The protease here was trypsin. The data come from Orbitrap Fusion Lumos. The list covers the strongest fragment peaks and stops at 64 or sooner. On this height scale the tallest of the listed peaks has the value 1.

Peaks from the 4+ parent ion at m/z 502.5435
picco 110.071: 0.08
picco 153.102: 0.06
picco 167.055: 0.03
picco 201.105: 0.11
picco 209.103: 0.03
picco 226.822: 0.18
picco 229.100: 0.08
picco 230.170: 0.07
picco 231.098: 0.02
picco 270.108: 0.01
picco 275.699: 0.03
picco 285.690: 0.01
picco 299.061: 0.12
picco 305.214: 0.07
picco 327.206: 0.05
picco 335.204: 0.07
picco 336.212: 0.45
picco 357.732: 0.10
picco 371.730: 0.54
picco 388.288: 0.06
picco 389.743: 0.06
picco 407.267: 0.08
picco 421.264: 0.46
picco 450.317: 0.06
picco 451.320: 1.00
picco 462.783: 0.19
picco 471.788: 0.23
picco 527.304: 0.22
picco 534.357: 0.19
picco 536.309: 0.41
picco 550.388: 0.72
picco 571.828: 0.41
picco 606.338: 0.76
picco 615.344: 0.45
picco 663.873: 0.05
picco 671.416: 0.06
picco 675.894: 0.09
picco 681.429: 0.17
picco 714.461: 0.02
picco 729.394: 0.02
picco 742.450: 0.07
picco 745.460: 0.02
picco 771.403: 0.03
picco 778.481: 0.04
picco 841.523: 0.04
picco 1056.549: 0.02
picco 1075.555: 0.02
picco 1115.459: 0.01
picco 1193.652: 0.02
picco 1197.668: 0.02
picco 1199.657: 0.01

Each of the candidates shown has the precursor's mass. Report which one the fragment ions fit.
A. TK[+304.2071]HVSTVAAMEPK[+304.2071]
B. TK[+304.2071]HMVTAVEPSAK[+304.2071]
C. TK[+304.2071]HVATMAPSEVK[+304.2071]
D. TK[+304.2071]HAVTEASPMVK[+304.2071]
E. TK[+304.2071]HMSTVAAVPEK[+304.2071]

Option: D; peptide: TK[+304.2071]HAVTEASPMVK[+304.2071]. Counting the matched b and y ions gives 4 for A, 4 for B, 10 for C, 19 for D and 4 for E.

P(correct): 0.99
Annotated peaks:
451.320 y1
550.388 y2
275.699 y2++
681.429 y3
778.481 y4
389.743 y4++
534.357 b2
671.416 b3
336.212 b3++
742.450 b4
371.730 b4++
841.523 b5
421.264 b5++
471.788 b6++
536.309 b7++
571.828 b8++
615.344 b9++
663.873 b10++
729.394 b11++
327.206 b3-H2O++
462.783 b6-H2O++
527.304 b7-H2O++
606.338 b9-H2O++
714.461 a4
201.105 internal PM-CO
209.103 internal HA
229.100 internal PM
231.098 internal TE
110.071 imm. H
305.214 whole tag